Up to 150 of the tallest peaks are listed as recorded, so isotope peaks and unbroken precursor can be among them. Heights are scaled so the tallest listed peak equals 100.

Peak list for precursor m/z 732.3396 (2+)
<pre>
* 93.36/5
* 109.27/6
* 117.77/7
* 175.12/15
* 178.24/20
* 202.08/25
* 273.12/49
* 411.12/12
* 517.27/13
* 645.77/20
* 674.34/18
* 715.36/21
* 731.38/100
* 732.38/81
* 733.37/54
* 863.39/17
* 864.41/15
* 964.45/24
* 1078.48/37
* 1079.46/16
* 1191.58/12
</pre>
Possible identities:
1) SNALNTDSDNASVR | 0.90
Molecular formula: C56H94N20O26 | Theoretical neutral mass: 1462.6648 Da | Intensity explained: 32% | Backbone bonds with an ion: 6 of 13 | Stretches of unproven order: S1-N2, D7-V13
Fragment annotation:
y1 +R 175.12
y8 863.39
y9 +T 964.45
y10 +N 1078.48
y11 +L 1191.58
b2 +SN 202.08
b3 +A 273.12

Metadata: Sample details: organism: Saccharomyces cerevisiae. Proteins were proteolysed with trypsin. Fragmented using HCD.